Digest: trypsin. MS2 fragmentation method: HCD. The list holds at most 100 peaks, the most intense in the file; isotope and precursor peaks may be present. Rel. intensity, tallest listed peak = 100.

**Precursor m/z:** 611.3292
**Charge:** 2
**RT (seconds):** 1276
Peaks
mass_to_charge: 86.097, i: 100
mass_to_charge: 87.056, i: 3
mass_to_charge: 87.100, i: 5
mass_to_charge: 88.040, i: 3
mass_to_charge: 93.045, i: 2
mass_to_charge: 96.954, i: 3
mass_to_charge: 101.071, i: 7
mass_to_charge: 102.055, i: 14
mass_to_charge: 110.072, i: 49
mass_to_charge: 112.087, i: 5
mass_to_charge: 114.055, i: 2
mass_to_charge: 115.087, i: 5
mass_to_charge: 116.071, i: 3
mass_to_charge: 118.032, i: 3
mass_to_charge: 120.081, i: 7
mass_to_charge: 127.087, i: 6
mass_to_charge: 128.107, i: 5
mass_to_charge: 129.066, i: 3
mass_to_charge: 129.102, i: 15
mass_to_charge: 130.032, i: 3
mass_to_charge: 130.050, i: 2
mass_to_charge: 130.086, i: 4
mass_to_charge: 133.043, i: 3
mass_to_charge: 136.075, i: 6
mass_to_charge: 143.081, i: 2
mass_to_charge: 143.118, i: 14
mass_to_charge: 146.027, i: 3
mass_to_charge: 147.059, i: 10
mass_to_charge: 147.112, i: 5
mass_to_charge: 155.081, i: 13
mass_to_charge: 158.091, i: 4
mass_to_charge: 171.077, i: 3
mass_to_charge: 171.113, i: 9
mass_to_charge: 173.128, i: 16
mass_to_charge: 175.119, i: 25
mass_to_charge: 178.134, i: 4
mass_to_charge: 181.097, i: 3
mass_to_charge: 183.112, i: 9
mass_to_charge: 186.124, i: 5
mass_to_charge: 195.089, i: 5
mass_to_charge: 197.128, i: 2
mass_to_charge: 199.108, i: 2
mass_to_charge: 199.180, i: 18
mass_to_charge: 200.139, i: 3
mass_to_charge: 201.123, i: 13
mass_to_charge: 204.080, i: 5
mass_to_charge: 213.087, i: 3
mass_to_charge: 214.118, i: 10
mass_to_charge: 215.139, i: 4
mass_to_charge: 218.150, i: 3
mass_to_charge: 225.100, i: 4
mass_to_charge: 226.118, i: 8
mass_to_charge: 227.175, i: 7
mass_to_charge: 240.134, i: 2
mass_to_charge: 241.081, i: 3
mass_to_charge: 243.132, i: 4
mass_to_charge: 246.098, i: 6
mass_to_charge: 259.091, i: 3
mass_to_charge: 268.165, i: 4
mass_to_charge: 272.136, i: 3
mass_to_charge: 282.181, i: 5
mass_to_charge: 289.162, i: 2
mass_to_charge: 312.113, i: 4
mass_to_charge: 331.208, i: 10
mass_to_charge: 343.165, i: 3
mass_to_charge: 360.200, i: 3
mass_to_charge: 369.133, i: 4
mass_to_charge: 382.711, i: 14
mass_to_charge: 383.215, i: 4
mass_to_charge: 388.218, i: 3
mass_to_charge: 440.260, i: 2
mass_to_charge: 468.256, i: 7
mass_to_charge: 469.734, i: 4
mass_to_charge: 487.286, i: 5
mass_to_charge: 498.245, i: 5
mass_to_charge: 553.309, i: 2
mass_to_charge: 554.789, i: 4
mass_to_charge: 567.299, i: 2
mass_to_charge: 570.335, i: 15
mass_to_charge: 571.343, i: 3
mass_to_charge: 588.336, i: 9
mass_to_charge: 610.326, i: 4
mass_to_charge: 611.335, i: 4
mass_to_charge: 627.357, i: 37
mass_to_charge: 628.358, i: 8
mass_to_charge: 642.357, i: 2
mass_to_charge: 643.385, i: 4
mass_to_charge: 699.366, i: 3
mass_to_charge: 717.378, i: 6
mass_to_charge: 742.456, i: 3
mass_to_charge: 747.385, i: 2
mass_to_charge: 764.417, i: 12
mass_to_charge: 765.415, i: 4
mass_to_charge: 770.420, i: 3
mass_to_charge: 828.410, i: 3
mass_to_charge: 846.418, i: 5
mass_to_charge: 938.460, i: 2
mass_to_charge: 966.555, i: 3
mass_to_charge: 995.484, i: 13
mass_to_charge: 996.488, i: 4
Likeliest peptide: LLGC[+71.0371]HGPLANR (90%)
Molecular formula: C52H88N18O14S | Theoretical neutral mass: 1220.6448 Da | Precursor mass error: -0.8 ppm | Explained intensity: 58%
Matched peaks: 86.097 imm L/I; 87.056 imm N; 87.100 imm L/I M+1; 110.072 imm H; 112.087 imm R-NH3; 127.087 GP-CO internal; 143.118 LG-CO internal; 155.081 GP internal; 158.091 y(1)-NH3+; 171.113 LG internal; 175.119 y(1)+; 195.089 HG internal; 199.180 a(2)+; 227.175 b(2)+; 268.165 GPL internal; 272.136 y(2)-NH3+; 282.181 PLA internal; 289.162 y(2)+; 312.113 C[+71.0371]H internal; 360.200 y(3)+; 369.133 GC[+71.0371]H internal; 382.711 y(7)++; 383.215 y(7)++ M+1; 469.734 y(8)++; 498.245 y(9)++; 553.309 y(5)-NH3+; 554.789 y(10)++; 570.335 y(5)+; 571.343 y(5)+ M+1; 627.357 y(6)+; 628.358 y(6)+ M+1; 747.385 y(7)-NH3+; 764.417 y(7)+; 765.415 y(7)+ M+1; 938.460 y(8)+; 995.484 y(9)+; 996.488 y(9)+ M+1